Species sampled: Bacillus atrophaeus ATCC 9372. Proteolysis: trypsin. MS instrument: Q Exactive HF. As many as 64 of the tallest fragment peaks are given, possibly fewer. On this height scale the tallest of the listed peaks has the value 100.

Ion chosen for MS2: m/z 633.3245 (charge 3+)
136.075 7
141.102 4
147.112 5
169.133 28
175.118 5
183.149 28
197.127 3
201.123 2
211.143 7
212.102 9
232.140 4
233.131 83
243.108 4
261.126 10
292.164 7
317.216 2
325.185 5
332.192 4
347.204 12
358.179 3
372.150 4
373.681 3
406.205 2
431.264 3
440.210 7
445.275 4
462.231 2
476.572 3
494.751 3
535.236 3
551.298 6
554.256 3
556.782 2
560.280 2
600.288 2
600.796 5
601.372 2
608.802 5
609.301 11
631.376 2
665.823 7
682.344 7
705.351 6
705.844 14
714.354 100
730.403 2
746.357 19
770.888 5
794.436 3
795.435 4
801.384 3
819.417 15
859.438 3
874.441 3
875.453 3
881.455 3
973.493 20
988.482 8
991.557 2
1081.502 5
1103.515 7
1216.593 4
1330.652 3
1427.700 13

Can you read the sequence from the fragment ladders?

The precursor, m/z 633.3245 with charge state 3+, has neutral mass 1896.952 Da.

Series: y; read from: C-terminus; start: water plus a proton (19.018):
y1 175.118: +156.100 = R
y3 347.204: +172.086 = a gap (could be A + T, in either order)
y4 462.231: +115.027 = D
y5 609.301: +147.070 = F
y6 746.357: +137.056 = H
y7 874.441: +128.084 = K
y8 988.482: +114.041 = N
y9 1103.515: +115.033 = D
y10 1216.593: +113.078 = L/I
y11 1330.652: +114.059 = N
y12 1427.700: +97.048 = P
Last y -> MH+ (whole peptide): 470.26 = an unassigned stretch

Series: b; read from: N-terminus; start: a proton (1.007):
b2 261.126: +260.119 = a gap (could be L/I + M(+15.99), or P + Y, in either order)
b3 358.179: +97.053 = P
b(n) 795.435: +437.256 = an unassigned stretch

The complement of y 1427.700 lies 113.09 from b 358.179: L/I

From these steps alone: <gap 260.119>PLPNLDNKHFD<gap 172.086>R. I and L are not distinguished.

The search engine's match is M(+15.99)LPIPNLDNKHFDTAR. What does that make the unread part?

M(+15.99)L weighs 260.119, for the gap of 260.119.
TA weighs 172.085, for the gap of 172.086.
Total: 1896.952 Da calculated, 1896.952 Da from the precursor.

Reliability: 0.99
Assignments: y1 175.118 | LP-CO internal 183.149 | b2-CH4SO 197.127 | LP internal 211.143 | PN internal 212.102 | a2 233.131 | b2 261.126 | IPN internal 325.185 | y3 347.204 | b3 358.179 | y6²⁺ 373.681 | PNLD internal 440.210 | y4 462.231 | y8²⁺ 494.751 | PNLDN internal 554.256 | y10-NH3²⁺ 600.288 | y10²⁺ 608.802 | y5 609.301 | y11²⁺ 665.823 | y12-H2O²⁺ 705.351 | y12-NH3²⁺ 705.844 | y12²⁺ 714.354 | y6 746.357 | y13²⁺ 770.888 | b7 795.435 | y14²⁺ 819.417 | y7 874.441 | y7+i 875.453 | y8 988.482 | y9 1103.515 | y10 1216.593 | y11 1330.652 | y12 1427.700